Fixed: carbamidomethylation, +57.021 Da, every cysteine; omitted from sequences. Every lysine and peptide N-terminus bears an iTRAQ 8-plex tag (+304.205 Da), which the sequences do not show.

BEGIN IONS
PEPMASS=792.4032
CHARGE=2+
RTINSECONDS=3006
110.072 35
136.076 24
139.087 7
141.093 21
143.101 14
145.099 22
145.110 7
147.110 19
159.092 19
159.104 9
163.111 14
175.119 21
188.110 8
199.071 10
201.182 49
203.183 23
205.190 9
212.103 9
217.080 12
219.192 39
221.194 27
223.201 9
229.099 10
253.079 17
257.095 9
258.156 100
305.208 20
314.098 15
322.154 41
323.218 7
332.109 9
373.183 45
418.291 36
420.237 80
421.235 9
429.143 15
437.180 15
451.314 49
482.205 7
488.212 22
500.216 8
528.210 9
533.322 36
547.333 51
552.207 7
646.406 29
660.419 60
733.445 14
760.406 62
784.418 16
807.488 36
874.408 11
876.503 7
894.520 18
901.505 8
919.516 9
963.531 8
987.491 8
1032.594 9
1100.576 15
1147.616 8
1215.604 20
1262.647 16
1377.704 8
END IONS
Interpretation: DLISWIN[Deamidated]DM[Oxidation]R, probability 0.99
Modified residues: deamidation on N7 and oxidation on M9 | Chemical formula: C62[13C]7H110N17[15N]O22S | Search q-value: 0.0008 | Species: Penaeus vannamei
Peak identities:
y1: 175.119
y2: 322.154
y3: 437.180
y4: 552.207
b1: 420.237
b2: 533.322
b3: 646.406
b4: 733.445
b5: 919.516
b6: 1032.594
b7: 1147.616
b8: 1262.647
y2-CH4SO: 258.156
y3-CH4SO: 373.183
y4-CH4SO: 488.212
y7-CH4SO: 874.408
y8-CH4SO: 987.491
y9-CH4SO: 1100.576
b5-H2O: 901.505
p-CH4SO^2: 760.406
immonium W: 159.092

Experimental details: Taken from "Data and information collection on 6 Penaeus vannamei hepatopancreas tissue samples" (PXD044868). Material from Penaeus vannamei was analysed. The sample: material: hepatopancreas; treatment: white spot syndrome virus infection; time: 12 h post infection. For digestion, trypsin was used. For these measurements the instrument was Q Exactive HF.